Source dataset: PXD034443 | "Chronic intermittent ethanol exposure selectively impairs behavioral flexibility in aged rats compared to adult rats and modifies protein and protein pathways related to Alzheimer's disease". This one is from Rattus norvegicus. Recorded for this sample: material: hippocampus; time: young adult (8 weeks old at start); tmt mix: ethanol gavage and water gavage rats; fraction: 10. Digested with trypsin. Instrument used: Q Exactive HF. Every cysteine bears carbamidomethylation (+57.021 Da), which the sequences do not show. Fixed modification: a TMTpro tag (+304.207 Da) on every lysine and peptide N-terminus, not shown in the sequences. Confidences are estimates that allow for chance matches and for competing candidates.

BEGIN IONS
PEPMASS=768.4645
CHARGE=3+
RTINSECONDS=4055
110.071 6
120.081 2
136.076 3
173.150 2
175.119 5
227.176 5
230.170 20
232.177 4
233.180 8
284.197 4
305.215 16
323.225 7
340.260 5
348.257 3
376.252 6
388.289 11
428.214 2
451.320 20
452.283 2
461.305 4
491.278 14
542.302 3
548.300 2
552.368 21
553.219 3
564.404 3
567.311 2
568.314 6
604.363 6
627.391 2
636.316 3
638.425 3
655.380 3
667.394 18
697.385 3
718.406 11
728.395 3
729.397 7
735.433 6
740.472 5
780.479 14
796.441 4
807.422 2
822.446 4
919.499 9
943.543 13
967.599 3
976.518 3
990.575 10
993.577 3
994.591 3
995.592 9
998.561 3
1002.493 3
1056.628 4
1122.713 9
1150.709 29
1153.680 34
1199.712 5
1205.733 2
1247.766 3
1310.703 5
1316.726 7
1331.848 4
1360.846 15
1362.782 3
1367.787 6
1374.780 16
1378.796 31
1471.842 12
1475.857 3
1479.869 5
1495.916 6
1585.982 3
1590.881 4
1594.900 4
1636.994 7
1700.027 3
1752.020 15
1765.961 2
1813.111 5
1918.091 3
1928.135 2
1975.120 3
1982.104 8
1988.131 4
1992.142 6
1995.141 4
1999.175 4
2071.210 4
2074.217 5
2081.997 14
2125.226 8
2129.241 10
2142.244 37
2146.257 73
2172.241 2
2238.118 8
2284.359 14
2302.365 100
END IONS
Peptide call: ADLNKPLYIDTK
Confidence: 99%
PTMs: only the fixed ones | Chemical formula: C87[13C]21H178N18[15N]6O29 | Calculated mass: 2302.3718 Da | Explained intensity: 30% | Backbone bonds with an ion: 11 of 11 | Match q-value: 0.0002 | Neutral mass: 2302.372 Da | Stretches of unproven order: none
Annotated peaks: {"y1": 451.320, "y2": 552.368, "y3": 667.394, "y4": 780.479, "y5": 943.543, "y6": 1056.628, "y7": 1153.680, "y8": 1585.982, "y9": 1700.027, "y10": 1813.111, "y11": 1928.135, "b1": 376.252, "b2": 491.278, "b3": 604.363, "b4": 718.406, "b5": 1150.709, "b6": 1247.766, "b7": 1360.846, "b9": 1636.994, "b10": 1752.020, "a1": 348.257, "a5": 1122.713, "immonium Y": 136.076, "intact tag": 305.215}